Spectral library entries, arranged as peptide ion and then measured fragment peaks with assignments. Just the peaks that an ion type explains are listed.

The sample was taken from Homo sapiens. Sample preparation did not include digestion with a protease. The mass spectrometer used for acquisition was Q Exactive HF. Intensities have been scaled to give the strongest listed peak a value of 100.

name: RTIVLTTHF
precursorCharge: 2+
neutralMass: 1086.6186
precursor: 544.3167
mass_to_charge: [110.072, 785.487, 86.097, 303.145, 120.081, 767.478, 757.491, 166.086, 461.774, 239.114, 285.134, 583.394, 452.773, 684.445, 404.194, 666.429, 535.803, 535.312, 333.719, 470.308, 555.397, 211.119, 384.243, 656.441, 167.092]
i: [100, 25, 21, 21, 14, 11, 9, 5, 5, 5, 5, 4, 4, 4, 4, 3, 3, 2, 2, 2, 2, 2, 2, 1, 1]
assignment: ["imm(H)", "b7", "imm(L/I)", "y2", "imm(F)", "b7-H2O", "a7", "y1", "b8²⁺", "int. TH", "y2-H2O", "b5", "b8-H2O²⁺", "b6", "y3", "b6-H2O", "precursor-NH3²⁺", "precursor-H2O²⁺", "b6-H2O²⁺", "b4", "a5", "int. TH-CO", "b7-H2O²⁺", "a6", "y1 iso1"]
Match confidence: very high

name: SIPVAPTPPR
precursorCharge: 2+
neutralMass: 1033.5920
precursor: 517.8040
mass_to_charge: [173.128, 638.359, 86.097, 567.322, 268.164, 72.081, 719.418, 834.478, 201.122, 417.743, 74.060, 737.427, 360.213]
i: [100, 91, 86, 81, 59, 56, 39, 35, 32, 23, 18, 16, 12]
assignment: ["a2", "y6", "imm(L/I)", "y5", "int. PVA", "imm(V)", "y7-H2O", "y8", "b2", "y8²⁺", "imm(T)", "y7", "y7-H2O²⁺"]
Match confidence: very high